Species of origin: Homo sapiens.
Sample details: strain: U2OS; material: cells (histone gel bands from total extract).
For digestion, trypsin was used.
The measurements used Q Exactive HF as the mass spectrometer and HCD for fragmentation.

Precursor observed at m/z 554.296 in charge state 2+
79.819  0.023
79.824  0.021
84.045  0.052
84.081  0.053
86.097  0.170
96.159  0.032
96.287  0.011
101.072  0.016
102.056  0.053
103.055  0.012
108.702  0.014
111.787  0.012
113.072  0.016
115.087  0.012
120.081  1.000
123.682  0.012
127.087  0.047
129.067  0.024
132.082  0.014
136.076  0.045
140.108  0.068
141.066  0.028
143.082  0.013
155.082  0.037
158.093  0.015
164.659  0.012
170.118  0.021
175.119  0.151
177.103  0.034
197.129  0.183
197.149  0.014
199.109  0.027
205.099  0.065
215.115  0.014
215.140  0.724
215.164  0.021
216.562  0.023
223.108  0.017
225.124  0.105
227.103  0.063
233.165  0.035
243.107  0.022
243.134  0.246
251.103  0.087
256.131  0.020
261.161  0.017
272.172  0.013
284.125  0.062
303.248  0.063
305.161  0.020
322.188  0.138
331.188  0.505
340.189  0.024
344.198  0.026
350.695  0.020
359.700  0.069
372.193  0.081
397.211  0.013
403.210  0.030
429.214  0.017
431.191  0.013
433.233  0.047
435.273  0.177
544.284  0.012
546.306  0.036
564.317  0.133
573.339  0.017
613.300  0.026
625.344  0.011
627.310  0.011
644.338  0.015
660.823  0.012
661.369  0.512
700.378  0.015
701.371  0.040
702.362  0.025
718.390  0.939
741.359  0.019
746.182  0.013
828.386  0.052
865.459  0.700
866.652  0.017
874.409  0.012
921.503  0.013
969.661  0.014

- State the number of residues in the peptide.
  Its length is 9 residues.

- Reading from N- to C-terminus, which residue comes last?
  Arginine, R.

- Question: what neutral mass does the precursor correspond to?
  Take the m/z, subtract 1.00728, multiply what remains by 2, and you get 1106.577 Da.

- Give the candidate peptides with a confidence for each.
  ELFGPELFR (confidence 0.99)

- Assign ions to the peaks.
  84.045 [immonium E-H2O]; 86.097 [immonium L/I]; 102.056 [a1]; 120.081 [immonium F]; 127.087 [int. GP-CO]; 155.082 [int. GP]; 158.093 [y1-NH3]; 175.119 [y1]; 177.103 [int. FG-CO]; 199.109 [int. PE-CO]; 205.099 [int. FG]; 215.140 [a2]; 225.124 [b2-H2O]; 227.103 [int. PE]; 233.165 [int. LF-CO]; 243.134 [b2]; 261.161 [int. LF]; 284.125 [int. GPE]; 305.161 [y2-NH3]; 322.188 [y2]; 331.188 [y5²⁺]; 340.189 [int. PEL]; 350.695 [y6-H2O²⁺]; 359.700 [y6²⁺]; 372.193 [b3-H2O]; 397.211 [int. GPEL]; 429.214 [b4-H2O]; 431.191 [int. FGPE]; 433.233 [y7²⁺]; 435.273 [y3]; 544.284 [b5]; 546.306 [y4-H2O]; 564.317 [y4]; 644.338 [y5-NH3]; 661.369 [y5]; 700.378 [y6-H2O]; 701.371 [y6-NH3]; 718.390 [y6]; 865.459 [y7]

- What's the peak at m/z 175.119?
  m/z: 175.119 | Ion: y1 | Description: the last residue (R), charge 1+